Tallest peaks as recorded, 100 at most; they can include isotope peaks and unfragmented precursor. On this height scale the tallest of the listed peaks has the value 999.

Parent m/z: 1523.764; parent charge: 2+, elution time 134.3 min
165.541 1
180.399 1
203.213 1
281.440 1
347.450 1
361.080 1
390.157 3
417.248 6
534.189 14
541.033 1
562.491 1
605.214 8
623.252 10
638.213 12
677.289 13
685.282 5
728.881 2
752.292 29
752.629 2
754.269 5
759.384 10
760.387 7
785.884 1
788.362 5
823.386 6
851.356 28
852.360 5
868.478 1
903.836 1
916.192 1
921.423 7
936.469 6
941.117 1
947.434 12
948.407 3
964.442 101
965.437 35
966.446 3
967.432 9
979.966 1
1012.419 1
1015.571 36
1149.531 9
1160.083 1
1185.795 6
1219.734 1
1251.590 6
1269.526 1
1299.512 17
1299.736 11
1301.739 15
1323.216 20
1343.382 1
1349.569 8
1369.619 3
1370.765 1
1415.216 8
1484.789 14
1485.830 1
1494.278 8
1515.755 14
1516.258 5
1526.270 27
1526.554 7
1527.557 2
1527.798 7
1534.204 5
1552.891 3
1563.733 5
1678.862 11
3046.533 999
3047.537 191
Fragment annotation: 417.248 is y_3; 1015.571 is y_9; 1299.736 is y_12; 1370.765 is y_13; 1484.789 is y_14; 623.252 is b_6; 752.292 is b_7; 851.356 is b_8; 964.442 is b_9; 3046.533 is p; 852.360 is b_8 isotope; 965.437 is b_9 isotope; 966.446 is b_9 2nd isotope; 3047.537 is p isotope
Call: AFADAM(+15.99)EVIPSTLAENAGLNPISTVTELR
Certainty: 60%
Close rivals: none
Measured neutral mass: 3045.513 Da

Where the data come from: Species sampled: Homo sapiens. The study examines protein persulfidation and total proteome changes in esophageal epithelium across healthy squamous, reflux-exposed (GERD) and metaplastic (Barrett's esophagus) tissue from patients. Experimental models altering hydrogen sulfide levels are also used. Biopsies lysed in HEN buffer with NBF-Cl; persulfidated proteins enriched (dimedone-based switch) or total proteome after methanol/chloroform precipitation; trypsin digestion, HLB desalting; nanoLC C18 gradient, timsTOF Pro 2 PASEF DDA; PEAKS Online. Sample conditions: material: esophageal biopsy. The digesting enzyme was trypsin. The measurements were made on timsTOF Pro 2.